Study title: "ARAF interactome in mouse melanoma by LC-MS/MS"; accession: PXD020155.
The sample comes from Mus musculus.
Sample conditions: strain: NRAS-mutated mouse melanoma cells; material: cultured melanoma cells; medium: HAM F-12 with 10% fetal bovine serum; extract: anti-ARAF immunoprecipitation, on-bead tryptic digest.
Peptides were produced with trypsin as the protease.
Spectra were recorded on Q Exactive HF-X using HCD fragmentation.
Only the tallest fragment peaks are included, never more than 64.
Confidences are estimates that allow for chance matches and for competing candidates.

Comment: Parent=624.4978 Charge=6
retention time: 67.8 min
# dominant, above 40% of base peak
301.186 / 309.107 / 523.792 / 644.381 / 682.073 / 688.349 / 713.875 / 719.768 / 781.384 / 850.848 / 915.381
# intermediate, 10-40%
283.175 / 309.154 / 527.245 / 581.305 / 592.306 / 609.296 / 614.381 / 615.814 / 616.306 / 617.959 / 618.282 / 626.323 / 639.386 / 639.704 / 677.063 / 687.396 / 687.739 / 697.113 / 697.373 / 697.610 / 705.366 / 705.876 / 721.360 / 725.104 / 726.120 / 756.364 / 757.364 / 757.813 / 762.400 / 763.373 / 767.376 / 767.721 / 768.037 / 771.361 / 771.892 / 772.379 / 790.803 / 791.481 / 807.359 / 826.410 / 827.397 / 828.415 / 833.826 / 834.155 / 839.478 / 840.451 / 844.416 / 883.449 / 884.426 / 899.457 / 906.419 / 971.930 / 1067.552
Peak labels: b6-NH3 609.30; b6 626.32; y12++ 688.35; b7-NH3 756.36; y6 771.36; b8-H2O 826.41; b8-NH3 827.40; b8 844.42; y15++ 883.45; y7 899.46; y9 1067.55
Matches:
#1 QNKPTGFALGSIEGRVAIHYINPPNPAKDNFTFK 60%
#2 none of these 40%
Measured neutral mass: 3740.943 Da